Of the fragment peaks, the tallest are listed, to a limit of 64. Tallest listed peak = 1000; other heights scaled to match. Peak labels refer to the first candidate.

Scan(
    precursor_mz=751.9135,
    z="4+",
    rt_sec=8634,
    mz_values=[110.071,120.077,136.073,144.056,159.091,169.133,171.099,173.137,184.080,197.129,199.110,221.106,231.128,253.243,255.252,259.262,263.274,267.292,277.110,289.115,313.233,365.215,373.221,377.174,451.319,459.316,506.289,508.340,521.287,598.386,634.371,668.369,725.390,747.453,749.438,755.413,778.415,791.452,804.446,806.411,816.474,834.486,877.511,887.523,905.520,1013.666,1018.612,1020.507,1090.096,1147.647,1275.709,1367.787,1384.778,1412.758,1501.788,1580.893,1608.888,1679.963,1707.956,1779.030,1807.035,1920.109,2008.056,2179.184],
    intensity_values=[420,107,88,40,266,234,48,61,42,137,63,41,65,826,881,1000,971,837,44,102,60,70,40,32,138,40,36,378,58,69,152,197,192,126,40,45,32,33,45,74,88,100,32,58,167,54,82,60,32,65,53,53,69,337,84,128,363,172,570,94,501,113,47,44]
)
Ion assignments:
  451.32 y1 +K[TMTpro]
  508.34 y2 +G
  668.37 y3 +C[Carbamidomethyl]
  725.39 y4 +G
  521.29 b2 +[TMTpro]-DT
  634.37 b3 +I
  747.45 b4 +L
  834.49 b5 +S
  905.52 b6 +A
  1018.61 b7 +I
  1147.65 b8 +E
  1275.71 b9 +Q
  1412.76 b10 +H
  755.41 b11²⁺ +P
  1608.89 b12 +V
  1707.96 b13 +V
  1807.04 b14 +V
  1920.11 b15 +I
  2179.18 b18 +SGD
  1090.10 b18²⁺
  816.47 b5-H2O
  1384.78 a10
  1580.89 a12
  1679.96 a13
  1779.03 a14
  110.07 Imm-H
Putative IDs:
- [TMTpro]-DTILSAIEQHPVVVISGDTGC[Carbamidomethyl]GK[TMTpro], 0.99
Modified residues: a TMTpro tag on the N-terminus, carbamidomethylation on C21 and a TMTpro tag on K23 | Mass error: +1.8 ppm | Matched intensity: 41% | Backbone bonds with an ion: 19 of 22 | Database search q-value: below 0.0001

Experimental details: The biological material was derived from Cricetulus griseus. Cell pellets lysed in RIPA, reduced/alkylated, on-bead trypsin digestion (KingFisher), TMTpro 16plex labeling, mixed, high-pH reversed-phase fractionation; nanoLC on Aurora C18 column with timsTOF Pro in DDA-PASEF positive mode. Conditions of this sample: run type: fraction series; strain: CHO-K1 GS; material: cells; extract: tryptic peptides, high pH reversed-phase fraction; fraction: fraction 3. Protein cleavage by trypsin. The instrument was timsTOF Pro.